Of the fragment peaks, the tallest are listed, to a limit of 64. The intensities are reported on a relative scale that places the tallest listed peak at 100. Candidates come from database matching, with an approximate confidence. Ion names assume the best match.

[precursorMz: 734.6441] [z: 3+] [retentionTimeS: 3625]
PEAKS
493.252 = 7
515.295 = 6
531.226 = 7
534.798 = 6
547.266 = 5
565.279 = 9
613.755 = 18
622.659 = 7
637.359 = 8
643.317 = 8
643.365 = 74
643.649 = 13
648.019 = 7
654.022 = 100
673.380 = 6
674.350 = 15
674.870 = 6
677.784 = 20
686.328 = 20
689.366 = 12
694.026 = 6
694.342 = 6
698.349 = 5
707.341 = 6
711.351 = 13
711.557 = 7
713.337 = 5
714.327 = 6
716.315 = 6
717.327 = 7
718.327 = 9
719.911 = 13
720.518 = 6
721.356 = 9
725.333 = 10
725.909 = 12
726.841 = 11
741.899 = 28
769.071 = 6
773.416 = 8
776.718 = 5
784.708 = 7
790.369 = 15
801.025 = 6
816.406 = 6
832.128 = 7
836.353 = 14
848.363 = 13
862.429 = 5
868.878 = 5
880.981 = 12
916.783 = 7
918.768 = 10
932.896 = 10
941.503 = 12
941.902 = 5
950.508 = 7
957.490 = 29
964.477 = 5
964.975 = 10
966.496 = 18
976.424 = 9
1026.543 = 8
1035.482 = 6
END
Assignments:
531.226,b5+
613.755,y11++
677.784,y12++
836.353,y15++
848.363,b8+
932.896,y17-H2O++
941.902,y17++
976.424,b9+
Candidate: SMTPNPGYQPSMNTSDMMGR [tentative, 60%]; else other [tentative, 40%]

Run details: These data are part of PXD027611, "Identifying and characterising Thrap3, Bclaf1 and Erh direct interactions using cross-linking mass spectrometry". Sample from Mus musculus. Sample details: strain: mouse embryonic stem cells; material: nuclear extract; treatment: DSSO cross-linking; extract: anti-ARID1A immunoprecipitation, high-pH reversed-phase fractionated. The enzyme used for digestion was trypsin. The spectra come from Orbitrap Fusion Lumos, and fragmentation was by CID.